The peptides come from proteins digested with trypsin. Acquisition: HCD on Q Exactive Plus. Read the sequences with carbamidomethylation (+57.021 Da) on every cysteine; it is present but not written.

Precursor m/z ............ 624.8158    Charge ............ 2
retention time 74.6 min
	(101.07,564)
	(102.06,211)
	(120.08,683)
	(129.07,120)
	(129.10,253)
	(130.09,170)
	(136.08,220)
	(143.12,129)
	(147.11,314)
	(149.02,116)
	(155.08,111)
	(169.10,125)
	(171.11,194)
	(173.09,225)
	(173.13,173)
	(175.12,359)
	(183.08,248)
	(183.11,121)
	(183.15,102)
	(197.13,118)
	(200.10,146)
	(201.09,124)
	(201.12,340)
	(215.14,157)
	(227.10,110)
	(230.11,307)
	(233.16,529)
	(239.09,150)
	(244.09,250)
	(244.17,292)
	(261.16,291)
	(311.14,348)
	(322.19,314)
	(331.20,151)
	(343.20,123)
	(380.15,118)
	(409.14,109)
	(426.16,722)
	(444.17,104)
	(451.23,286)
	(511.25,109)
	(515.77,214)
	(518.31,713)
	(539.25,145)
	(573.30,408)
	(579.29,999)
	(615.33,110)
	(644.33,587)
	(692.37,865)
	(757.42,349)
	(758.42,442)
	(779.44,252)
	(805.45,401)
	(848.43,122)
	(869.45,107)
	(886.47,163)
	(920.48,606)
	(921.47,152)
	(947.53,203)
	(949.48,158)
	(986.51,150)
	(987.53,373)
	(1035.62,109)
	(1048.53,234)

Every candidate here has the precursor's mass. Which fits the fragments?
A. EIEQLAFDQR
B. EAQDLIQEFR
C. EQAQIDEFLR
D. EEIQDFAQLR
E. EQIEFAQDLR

Option: B; peptide: EAQDLIQEFR. b and y ions matched in the spectrum: 1 for A, 10 for B, 2 for C, 1 for D and 1 for E.

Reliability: 0.99
Identified fragments: 101.07 [Imm-Q] | 102.06 [a1] | 120.08 [Imm-F] | 173.09 [a2] | 175.12 [y1] | 183.08 [b2-18] | 200.10 [internal AQ] | 201.09 [b2] | 244.09 [internal QD] | 311.14 [b3-18] | 322.19 [y2] | 426.16 [b4-18] | 444.17 [b4] | 451.23 [y3] | 515.77 [y8-18^2] | 539.25 [b5-18] | 579.29 [y4] | 692.37 [y5] | 805.45 [y6] | 920.48 [y7] | 1048.53 [y8]